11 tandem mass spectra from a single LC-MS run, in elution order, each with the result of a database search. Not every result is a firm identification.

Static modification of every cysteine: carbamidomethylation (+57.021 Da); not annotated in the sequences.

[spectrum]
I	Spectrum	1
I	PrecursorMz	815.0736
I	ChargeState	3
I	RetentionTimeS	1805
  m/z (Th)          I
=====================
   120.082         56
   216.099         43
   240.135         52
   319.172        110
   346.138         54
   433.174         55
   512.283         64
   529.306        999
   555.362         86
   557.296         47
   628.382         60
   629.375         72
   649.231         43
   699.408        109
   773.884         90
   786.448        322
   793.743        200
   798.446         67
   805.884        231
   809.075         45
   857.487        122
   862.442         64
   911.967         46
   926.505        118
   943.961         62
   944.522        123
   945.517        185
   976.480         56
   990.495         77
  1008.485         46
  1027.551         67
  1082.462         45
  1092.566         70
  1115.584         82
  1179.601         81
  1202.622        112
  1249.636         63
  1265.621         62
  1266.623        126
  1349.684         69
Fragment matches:
y7 862.442
y8 990.495
y16^2+ 943.961
y17^2+ 1008.485
b5 557.296
y5-CH4SO 555.362
y7-CH4SO 798.446
y8-CH4SO 926.505
y16-CH4SO^2+ 911.967
y17-CH4SO^2+ 976.480
precursor-CH4SO^3+ 793.743
precursor-H2O^3+ 809.075
Candidates:
#1 GLEKECTALKDAHQQDM[Oxidation]IALR (60%)

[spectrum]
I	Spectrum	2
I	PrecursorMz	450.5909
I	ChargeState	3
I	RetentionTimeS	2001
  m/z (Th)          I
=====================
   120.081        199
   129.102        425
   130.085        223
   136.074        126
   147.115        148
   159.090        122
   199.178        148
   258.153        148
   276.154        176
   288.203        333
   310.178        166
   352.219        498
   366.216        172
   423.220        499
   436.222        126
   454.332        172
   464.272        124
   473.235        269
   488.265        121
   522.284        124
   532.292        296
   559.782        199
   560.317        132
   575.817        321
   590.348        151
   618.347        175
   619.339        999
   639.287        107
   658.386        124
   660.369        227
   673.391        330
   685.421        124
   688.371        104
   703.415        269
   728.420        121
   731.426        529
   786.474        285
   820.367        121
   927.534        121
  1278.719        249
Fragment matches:
y1 147.115
y2 276.154
y3 423.220
y4 522.284
y5 619.339
y5^2+ 310.178
y9^2+ 575.817
y10 1278.719
b5 618.347
b6 731.426
b6^2+ 366.216
b8 927.534
b8^2+ 464.272
y1-H2O 129.102
y1-NH3 130.085
F immonium 120.081
Candidates:
#1 AKDRFLPVFEK (99%)
Monoisotopic mass: 1348.7503 Da
Precursor mass error: +0.4 ppm
Explained intensity: 50%

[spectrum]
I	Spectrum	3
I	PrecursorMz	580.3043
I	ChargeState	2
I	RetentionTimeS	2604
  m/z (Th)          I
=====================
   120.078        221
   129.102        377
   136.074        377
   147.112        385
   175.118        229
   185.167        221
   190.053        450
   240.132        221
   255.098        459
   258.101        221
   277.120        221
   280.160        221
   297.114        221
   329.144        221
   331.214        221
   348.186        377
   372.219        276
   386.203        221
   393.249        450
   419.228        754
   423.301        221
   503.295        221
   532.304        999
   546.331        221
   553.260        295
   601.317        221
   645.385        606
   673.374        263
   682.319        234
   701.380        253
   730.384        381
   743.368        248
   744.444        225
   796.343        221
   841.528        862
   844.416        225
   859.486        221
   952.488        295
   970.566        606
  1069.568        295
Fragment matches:
y1 147.112
y3 348.186
y4 419.228
y5 532.304
y6 645.385
y8 841.528
y9 970.566
b1 190.053
y1-H2O 129.102
b2-CH4SO 255.098
LANS internal 386.203
Candidates:
#1 [Acetyl]-M[Oxidation]EPVILANSK (99%)
Monoisotopic mass: 1158.5955 Da
Precursor mass error: -1.2 ppm
Explained intensity: 45%
Taxon: Cyprinus carpio

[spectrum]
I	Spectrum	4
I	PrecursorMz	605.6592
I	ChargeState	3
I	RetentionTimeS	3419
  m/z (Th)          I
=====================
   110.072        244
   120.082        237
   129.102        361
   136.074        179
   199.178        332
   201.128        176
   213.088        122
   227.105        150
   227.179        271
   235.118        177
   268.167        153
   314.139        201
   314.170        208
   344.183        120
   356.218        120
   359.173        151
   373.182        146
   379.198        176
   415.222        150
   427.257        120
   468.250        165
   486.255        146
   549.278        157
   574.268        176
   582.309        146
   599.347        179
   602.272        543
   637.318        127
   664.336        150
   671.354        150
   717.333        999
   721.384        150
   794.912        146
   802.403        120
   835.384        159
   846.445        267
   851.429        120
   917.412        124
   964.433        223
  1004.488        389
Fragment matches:
y6 717.333
y6^2+ 359.173
y9 1004.488
y15^2+ 794.912
y16^2+ 851.429
b2 227.179
b3 356.218
b4 427.257
y5-H2O 602.272
y14-H2O^2+ 721.384
a2 199.178
EAIT internal 415.222
H immonium 110.072
Candidates:
#1 IIEAITAVSSLPTEHHP (90%)
Monoisotopic mass: 1813.9574 Da
Precursor mass error: -0.9 ppm
Explained intensity: 44%

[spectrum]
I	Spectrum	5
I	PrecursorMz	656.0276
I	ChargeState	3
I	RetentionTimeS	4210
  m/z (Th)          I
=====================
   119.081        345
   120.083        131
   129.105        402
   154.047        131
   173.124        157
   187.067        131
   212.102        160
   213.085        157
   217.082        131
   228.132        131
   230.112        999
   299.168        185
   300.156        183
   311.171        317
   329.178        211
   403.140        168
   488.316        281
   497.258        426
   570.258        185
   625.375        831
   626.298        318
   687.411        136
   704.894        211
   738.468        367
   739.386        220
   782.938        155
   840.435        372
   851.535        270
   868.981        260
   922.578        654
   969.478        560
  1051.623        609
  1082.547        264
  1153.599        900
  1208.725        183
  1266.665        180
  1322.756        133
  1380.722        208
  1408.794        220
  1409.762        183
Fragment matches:
y4 488.316
y5 625.375
y7 851.535
y8 922.578
y9 1051.623
y13 1408.794
y13^2+ 704.894
y16^2+ 868.981
b2 230.112
b3 329.178
b2-H2O 212.102
b2-NH3 213.085
b3-H2O 311.171
QV internal 228.132
VEA internal 300.156
Candidates:
#1 TQVTQSNGVEALIHTIVR (99%)
Monoisotopic mass: 1965.0643 Da
Precursor mass error: -1.7 ppm
Explained intensity: 46%

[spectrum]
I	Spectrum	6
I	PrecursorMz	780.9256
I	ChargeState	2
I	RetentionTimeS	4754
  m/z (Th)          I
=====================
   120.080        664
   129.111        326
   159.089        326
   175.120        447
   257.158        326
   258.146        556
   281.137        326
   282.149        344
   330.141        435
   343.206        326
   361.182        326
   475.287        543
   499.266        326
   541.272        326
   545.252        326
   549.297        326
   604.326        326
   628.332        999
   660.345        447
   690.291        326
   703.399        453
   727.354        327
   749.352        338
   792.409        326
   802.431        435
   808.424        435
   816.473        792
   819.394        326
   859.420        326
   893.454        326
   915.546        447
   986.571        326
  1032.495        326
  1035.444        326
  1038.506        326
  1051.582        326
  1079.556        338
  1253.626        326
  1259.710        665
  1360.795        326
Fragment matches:
y4 475.287
y5 604.326
y6 703.399
y7 816.473
y8 915.546
y9 986.571
y2-H2O 257.158
y2-NH3 258.146
b8-H2O 727.354
Candidates:
#1 SLTSDAAVIVESLQK (90%)
Monoisotopic mass: 1559.8407 Da
Precursor mass error: -2.6 ppm
Explained intensity: 25%

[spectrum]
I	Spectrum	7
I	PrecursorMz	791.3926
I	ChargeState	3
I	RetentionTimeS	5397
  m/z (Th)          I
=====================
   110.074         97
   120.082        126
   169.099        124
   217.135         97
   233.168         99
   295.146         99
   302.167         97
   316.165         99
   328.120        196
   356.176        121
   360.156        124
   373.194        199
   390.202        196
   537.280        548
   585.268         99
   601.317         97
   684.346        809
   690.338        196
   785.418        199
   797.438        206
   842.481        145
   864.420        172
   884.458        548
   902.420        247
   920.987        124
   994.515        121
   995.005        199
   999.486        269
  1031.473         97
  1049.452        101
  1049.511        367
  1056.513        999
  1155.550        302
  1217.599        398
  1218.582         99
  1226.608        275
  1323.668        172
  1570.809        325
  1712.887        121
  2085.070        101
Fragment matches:
y3 390.202
y4 537.280
y5 684.346
y6 797.438
y7 884.458
y8 999.486
y9 1056.513
y11 1226.608
y12 1323.668
b6 690.338
b8 902.420
b9 1049.511
b11 1217.599
b2-NH3 169.099
b9-H2O 1031.473
FF internal 295.146
FPA internal 316.165
PDF internal 360.156
F immonium 120.082
Candidates:
#1 GKLFEDPDFPAVGDSLFFSQR (99%)
Monoisotopic mass: 2371.1485 Da
Precursor mass error: +3.2 ppm
Explained intensity: 65%

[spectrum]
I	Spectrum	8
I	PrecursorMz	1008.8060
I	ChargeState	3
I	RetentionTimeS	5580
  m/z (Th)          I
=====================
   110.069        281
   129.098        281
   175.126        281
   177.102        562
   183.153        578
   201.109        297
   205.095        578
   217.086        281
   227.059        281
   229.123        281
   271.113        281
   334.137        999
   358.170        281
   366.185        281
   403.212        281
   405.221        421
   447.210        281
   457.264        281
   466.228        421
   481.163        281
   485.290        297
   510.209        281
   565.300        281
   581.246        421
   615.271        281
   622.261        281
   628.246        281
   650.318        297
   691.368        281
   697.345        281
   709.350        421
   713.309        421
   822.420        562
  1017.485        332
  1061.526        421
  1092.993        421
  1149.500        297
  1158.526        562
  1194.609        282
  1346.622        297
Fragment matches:
y4 466.228
y5 581.246
y7 822.420
y18^2+ 1092.993
y19^2+ 1158.526
b2 205.095
b3 334.137
b6 709.350
y7-NH3^2+ 403.212
y9-NH3 1061.526
b10-H2O 1149.500
a2 177.102
Candidates:
#1 GFEVLYMTEPIDEYCVQQLKDFDGK (90%)
Monoisotopic mass: 3023.3933 Da
Precursor mass error: +1.0 ppm
Explained intensity: 41%

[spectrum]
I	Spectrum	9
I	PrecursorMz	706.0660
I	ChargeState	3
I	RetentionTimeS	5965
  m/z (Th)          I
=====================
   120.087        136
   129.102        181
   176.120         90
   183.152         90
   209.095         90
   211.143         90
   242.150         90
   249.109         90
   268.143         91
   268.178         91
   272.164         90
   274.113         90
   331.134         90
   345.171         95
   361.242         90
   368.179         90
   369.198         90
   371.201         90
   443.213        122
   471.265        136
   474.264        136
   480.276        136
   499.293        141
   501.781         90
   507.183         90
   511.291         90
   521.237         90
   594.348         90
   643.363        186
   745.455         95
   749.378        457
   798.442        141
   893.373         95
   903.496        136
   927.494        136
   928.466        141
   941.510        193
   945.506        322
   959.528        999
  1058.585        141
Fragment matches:
y4 499.293
y8 959.528
y8^2+ 480.276
b7 798.442
b8 945.506
b9 1058.585
y8-H2O 941.510
y8-H2O^2+ 471.265
b8-H2O 927.494
b8-NH3 928.466
PI internal 211.143
LQ internal 242.150
Candidates:
#1 LLQLTDNFIVPISYQVPR (90%)
Monoisotopic mass: 2115.1728 Da
Precursor mass error: +1.6 ppm
Explained intensity: 45%

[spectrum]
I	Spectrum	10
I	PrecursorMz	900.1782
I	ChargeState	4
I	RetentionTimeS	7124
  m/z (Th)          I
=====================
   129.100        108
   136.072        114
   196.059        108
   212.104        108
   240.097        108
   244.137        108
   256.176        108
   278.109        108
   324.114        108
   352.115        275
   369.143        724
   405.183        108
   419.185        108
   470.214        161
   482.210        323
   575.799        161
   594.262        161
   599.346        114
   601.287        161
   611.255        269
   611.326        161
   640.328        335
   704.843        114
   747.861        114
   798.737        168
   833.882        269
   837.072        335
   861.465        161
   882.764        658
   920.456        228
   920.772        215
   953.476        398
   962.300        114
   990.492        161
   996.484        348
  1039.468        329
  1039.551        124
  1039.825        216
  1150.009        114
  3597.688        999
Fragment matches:
y9^2+ 575.799
y10^2+ 640.328
y11^2+ 704.843
y13^2+ 833.882
y19^3+ 798.737
y20^3+ 837.072
y21^3+ 882.764
y22^3+ 920.456
y23^3+ 953.476
y24^3+ 996.484
b2 240.097
b3 369.143
b5 611.255
b3-NH3 352.115
b10-NH3^2+ 594.262
a2 212.104
Candidates:
#1 [Gln->pyro-Glu]-QQELEEVLHDLESRLEEEEERVSQFQTER (90%)
Monoisotopic mass: 3596.6867 Da
Precursor mass error: -0.8 ppm
Explained intensity: 51%

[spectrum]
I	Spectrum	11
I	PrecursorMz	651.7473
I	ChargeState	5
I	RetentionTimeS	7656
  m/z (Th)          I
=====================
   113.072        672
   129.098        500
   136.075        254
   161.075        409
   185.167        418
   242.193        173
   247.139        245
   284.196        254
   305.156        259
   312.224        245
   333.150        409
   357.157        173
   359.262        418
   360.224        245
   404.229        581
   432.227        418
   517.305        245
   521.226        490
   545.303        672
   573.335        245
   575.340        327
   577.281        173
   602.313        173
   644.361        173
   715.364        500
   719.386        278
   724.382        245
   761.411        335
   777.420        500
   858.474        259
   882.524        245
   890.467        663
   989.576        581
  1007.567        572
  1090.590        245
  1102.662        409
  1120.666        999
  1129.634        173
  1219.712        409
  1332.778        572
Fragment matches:
y5 575.340
y7 761.411
y8 890.467
y10 1090.590
b3 284.196
a2 185.167
Y immonium 136.075
Candidates:
#1 LVAVQAQYQTQFFSLAQLAGSLEGELTSVR (60%)

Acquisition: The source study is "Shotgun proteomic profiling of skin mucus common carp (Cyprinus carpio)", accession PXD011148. Sample: Cyprinus carpio. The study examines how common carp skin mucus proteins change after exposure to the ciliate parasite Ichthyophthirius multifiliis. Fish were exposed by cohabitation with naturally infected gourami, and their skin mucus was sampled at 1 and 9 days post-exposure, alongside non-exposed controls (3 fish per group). Recorded for this sample: material: skin mucus; treatment: Ichthyophthirius multifiliis exposure by cohabitation; time: 1 day post-exposure; group: exposed 1 day. Peptides were produced with trypsin as the protease. Instrument for these spectra: TripleTOF 5600.